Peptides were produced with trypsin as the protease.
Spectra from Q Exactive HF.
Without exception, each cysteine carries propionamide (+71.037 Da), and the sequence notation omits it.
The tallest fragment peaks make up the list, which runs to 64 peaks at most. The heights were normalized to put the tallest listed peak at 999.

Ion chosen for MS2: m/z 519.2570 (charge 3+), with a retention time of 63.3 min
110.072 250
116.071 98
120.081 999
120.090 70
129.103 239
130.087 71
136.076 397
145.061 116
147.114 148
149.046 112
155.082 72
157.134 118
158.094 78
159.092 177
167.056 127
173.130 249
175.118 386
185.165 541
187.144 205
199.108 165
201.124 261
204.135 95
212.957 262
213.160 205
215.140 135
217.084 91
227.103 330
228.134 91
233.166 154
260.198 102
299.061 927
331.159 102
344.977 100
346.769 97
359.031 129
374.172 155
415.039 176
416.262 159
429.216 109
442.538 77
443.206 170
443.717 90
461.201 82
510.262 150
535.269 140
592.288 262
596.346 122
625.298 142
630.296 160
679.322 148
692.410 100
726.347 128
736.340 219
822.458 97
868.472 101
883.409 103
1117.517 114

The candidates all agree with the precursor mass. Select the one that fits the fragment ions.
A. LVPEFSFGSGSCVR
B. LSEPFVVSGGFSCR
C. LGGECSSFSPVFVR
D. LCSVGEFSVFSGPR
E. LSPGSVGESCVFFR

Answer: A
Matched ions (b and y): 8 for A, 3 for B, 2 for C, 1 for D and 2 for E.

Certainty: secure
Fragment matches: 120.081 is Imm-F, 158.094 is y_1-17, 175.118 is y_1, 185.165 is a_2, 213.160 is b_2, 331.159 is y_6-18^2, 374.172 is internal PEF, 461.201 is internal PEFS, 535.269 is y_4, 592.288 is y_5, 679.322 is y_6, 736.340 is y_7, 883.409 is y_8, 1117.517 is y_10